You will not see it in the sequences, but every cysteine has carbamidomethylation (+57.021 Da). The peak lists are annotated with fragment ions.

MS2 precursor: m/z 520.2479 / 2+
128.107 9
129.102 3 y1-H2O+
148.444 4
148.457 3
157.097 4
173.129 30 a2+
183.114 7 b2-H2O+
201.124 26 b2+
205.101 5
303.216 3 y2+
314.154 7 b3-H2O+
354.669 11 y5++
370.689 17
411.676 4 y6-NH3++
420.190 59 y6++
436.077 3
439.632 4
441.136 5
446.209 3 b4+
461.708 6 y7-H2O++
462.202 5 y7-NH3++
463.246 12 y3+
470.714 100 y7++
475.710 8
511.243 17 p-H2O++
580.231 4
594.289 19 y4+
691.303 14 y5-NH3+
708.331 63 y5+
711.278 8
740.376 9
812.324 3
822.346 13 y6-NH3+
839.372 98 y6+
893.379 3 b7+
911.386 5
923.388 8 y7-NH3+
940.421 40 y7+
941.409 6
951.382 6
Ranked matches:
1. VTMNMCRK, 99%
Modified residues: only the fixed ones; Calculated monoisotopic mass: 1038.4773 Da; Precursor mass error: +3.8 ppm; Intensity explained: 84%; Cleavages seen: 7 of 7; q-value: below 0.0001; Source protein: Alpha-2-macroglobulin (A2M, Q7SIH1); Position in protein: 264-271; Taxon: Bos taurus; Stretches of unproven order: none

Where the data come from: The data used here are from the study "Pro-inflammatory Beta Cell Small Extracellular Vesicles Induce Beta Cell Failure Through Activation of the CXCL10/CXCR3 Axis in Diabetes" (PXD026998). The origin of the sample is Mus musculus. Sample conditions: strain: MIN6; material: small extracellular vesicles from beta cells; treatment: pro-inflammatory cytokines. Proteolysis was carried out with trypsin. Instrument: Orbitrap Fusion Lumos, HCD.